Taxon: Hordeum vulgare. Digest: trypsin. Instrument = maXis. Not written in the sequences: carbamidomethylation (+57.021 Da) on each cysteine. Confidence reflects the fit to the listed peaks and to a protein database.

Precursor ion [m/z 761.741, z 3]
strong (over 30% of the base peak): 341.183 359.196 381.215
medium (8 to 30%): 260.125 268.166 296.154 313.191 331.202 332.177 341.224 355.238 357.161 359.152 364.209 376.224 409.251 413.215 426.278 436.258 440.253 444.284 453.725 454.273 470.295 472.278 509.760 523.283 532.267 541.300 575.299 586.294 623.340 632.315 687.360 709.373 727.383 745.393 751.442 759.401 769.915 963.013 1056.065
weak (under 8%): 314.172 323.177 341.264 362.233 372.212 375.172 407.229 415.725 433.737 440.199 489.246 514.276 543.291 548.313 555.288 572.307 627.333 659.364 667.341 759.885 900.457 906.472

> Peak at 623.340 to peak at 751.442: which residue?
The spacing comes out at 128.102. That corresponds to lysine (K), residue mass 128.095.

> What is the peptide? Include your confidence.
TASVLCLTTVKNEDKLEFSK (99%)

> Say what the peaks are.
260.13,b3
331.20,a4
341.18,b4-H2O
357.16,int. CLT-H2O
359.20,b4
375.17,int. CLT
376.22,y6^2
381.22,y3
433.74,y7^2
444.28,a5
454.27,b5-H2O
472.28,b5
489.25,y8-H2O^2
555.29,y9^2
623.34,y5
632.32,b6
709.37,b13^2
727.38,b7-H2O
745.39,b7
751.44,y6
769.92,y13^2
906.47,y15^2
963.01,y16^2
1056.07,y18^2